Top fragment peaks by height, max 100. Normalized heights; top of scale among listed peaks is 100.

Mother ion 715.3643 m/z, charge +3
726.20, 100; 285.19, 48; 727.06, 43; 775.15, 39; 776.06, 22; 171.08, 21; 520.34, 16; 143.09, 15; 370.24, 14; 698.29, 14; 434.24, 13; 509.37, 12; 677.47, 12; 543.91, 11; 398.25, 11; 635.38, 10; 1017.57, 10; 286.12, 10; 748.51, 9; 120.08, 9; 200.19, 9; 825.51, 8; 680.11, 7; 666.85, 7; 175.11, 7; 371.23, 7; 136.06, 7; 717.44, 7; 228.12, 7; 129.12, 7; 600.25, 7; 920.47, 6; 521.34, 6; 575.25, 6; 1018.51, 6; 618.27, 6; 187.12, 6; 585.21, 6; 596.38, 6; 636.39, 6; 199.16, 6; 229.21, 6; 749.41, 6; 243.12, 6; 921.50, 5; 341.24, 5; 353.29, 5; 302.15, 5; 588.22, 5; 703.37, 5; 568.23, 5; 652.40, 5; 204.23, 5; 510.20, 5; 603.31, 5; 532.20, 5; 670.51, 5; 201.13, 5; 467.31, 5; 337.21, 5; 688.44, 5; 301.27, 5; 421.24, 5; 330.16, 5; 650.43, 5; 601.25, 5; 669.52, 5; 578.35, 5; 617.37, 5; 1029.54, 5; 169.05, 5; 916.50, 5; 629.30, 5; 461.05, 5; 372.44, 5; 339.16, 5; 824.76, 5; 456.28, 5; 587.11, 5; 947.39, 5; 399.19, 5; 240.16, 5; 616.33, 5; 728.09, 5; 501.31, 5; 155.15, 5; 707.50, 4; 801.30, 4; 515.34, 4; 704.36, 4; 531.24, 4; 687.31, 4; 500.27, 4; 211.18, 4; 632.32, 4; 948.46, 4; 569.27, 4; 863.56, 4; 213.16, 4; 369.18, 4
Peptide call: GINLPTPPGLS[Phospho]PGDLDVFVR
Certainty: almost certain
PTMs: phosphorylation on S11 | Elemental formula: C94H151N24O31P | Calculated mass: 2143.0715 Da | Cleavages seen: 13 of 19 | Protein match: Coiled-coil and C2 domain-containing protein 1A (CC2D1A, Q6P1N0) | Position in protein: 664-683 | Taxon: Homo sapiens | Stretches of unproven order: G1-I2, P7-S11, F18-V19
Ions assigned:
120.08 → immonium F
143.09 → a_2
171.08 → b_2
175.11 → y_1
285.19 → b_3
370.24 → a_4
398.25 → b_4
421.24 → y_3
509.37 → y_9^2
520.34 → y_4
521.34 → y_4 M+1
543.91 → y_10-98^2
578.35 → b_6-18
596.38 → b_6
617.37 → y_5-18
635.38 → y_5
677.47 → y_13-98^2
726.20 → y_13^2 or y_14-98^2
748.51 → y_6
749.41 → y_6 M+1
775.15 → y_14^2
825.51 → y_15^2
863.56 → y_7
920.47 → y_8
1017.57 → y_9
1018.51 → y_9 M+1
1029.54 → b_11-98

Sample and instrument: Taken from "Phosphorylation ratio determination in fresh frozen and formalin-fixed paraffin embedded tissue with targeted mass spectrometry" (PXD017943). Sample origin: Homo sapiens. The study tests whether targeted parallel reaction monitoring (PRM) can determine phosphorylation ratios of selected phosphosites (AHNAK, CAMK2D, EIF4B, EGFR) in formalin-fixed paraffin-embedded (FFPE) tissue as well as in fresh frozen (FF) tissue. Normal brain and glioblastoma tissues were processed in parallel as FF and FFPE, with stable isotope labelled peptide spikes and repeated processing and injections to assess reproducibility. Recorded on Orbitrap Fusion Lumos. MS2 resolution: low (0.5 m/z tolerance).